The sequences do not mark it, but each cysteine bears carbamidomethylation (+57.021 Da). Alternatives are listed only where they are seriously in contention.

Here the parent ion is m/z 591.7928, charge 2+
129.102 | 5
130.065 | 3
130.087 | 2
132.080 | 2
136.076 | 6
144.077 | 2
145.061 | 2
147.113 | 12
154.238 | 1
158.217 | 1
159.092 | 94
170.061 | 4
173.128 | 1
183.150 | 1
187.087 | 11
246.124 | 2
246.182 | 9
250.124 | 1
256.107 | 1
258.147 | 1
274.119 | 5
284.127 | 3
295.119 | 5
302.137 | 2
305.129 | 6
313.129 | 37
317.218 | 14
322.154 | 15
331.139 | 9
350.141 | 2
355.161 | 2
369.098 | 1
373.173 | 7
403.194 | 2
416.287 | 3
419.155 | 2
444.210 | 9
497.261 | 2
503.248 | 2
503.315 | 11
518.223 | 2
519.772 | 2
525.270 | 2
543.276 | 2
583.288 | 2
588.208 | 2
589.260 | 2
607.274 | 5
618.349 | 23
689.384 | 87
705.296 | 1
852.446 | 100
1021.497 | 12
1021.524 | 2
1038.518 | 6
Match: GSWYADSVAVK - 0.99
Modified residues: none
Calculated mass: 1181.5717 Da
Matched intensity: 83%
Residues whose order the peaks leave open: G1-S2
Interpreted peaks: 147.113: y1 | 246.182: y2 | 317.218: y3 | 416.287: y4 | 503.315: y5 | 618.349: y6 | 689.384: y7 | 852.446: y8 | 1038.518: y9 | 519.772: y9++ | 145.061: b2 | 331.139: b3 | 129.102: y1-H2O | 130.087: y1-NH3 | 1021.497: y9-NH3 | 313.129: b3-H2O | 583.288: precursor-NH3++ | 246.124: int. SW-CO | 256.107: int. SW-H2O | 258.147: int. SVA | 274.119: int. SW | 302.137: int. DSV | 373.173: int. ADSV | 136.076: Imm-Y | 159.092: Imm-W

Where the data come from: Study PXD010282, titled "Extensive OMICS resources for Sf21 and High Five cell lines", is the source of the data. The study covers Spodoptera frugiperda and Trichoplusia ni. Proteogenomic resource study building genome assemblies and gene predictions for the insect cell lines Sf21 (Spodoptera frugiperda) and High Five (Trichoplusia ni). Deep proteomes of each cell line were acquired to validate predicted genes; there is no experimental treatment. Experimental condition: strain: High Five; material: cells; extract: tryptic peptides, high pH reversed-phase prefractionated; method: MaxQuant Andromeda peak list, HCD FTMS. Enzyme used for proteolysis: trypsin. Fragment peaks have been charge-reduced to 1+ wherever their charge could be determined.